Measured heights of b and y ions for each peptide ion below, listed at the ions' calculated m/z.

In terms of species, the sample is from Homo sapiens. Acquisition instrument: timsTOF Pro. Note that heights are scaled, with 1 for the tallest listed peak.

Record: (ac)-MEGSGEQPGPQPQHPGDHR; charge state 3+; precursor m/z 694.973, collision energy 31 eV
<pre>
291.143 = 0.859 (y5^2);
303.101 = 0.500 (b2);
312.178 = 0.163 (y2);
360.122 = 0.446 (b3);
427.205 = 0.696 (y3);
447.154 = 0.293 (b4);
472.228 = 0.576 (y8^2);
581.279 = 0.109 (y5);
584.784 = 0.685 (y10^2);
633.218 = 0.359 (b6);
661.821 = 1.000 (y12^2);
725.850 = 0.402 (y13^2);
790.372 = 0.880 (y14^2);
818.882 = 0.707 (y15^2);
890.909 = 0.587 (y17^2);
955.430 = 0.826 (y18^2)
</pre>

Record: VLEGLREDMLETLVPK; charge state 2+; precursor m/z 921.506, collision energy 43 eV
<pre>
244.166 = 0.835 (y2);
343.234 = 0.507 (y3);
456.318 = 0.178 (y4);
557.366 = 1.000 (y5);
912.479 = 0.301 (b8);
1045.560 = 0.671 (y9);
1285.646 = 0.137 (b11);
1598.846 = 0.178 (b14)
</pre>

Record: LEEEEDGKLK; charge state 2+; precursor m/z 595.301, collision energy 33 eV
<pre>
243.134 = 1.000 (b2);
388.292 = 0.368 (y3);
445.313 = 0.105 (y4);
501.219 = 0.232 (b4);
560.340 = 0.368 (y5);
689.383 = 0.674 (y6);
745.289 = 0.242 (b6);
818.425 = 0.242 (y7);
930.405 = 0.631 (b8);
947.468 = 0.716 (y8);
1076.511 = 0.389 (y9)
</pre>

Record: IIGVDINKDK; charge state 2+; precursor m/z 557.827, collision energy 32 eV
<pre>
227.175 = 0.445 (b2);
262.140 = 0.231 (y2);
284.197 = 0.280 (b3);
383.265 = 0.055 (b4);
390.235 = 0.324 (y3);
498.292 = 0.137 (b5);
504.278 = 0.264 (y4);
617.362 = 0.121 (y5);
725.419 = 0.209 (b7);
732.389 = 0.406 (y6);
831.457 = 0.060 (y7);
888.479 = 1.000 (y8);
1001.563 = 0.269 (y9)
</pre>